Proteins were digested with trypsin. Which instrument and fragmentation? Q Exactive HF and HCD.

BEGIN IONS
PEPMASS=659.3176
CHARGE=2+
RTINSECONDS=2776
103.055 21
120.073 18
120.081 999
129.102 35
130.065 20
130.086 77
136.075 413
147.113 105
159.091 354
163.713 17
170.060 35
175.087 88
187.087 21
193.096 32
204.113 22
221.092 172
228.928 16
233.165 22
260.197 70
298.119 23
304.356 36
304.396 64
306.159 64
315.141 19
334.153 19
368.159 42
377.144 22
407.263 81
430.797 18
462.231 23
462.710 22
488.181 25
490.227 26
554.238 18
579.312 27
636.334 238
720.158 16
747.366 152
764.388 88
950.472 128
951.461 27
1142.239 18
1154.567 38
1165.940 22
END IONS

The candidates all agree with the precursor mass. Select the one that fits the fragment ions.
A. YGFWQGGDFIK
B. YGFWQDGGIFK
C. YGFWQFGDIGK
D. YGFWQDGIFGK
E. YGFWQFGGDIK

A, i.e. YGFWQGGDFIK.

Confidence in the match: 0.99
Ion assignments:
m/z 147.113: y1
m/z 260.197: y2
m/z 407.263: y3
m/z 579.312: y5
m/z 636.334: y6
m/z 764.388: y7
m/z 950.472: y8
m/z 1154.567: y10
m/z 221.092: b2
m/z 368.159: b3
m/z 554.238: b4
m/z 129.102: y1-H2O
m/z 130.086: y1-NH3
m/z 747.366: y7-NH3
m/z 193.096: a2
m/z 306.159: FW-CO internal
m/z 334.153: FW internal
m/z 377.144: GGDF internal
m/z 120.081: imm(F)
m/z 136.075: imm(Y)
m/z 159.091: imm(W)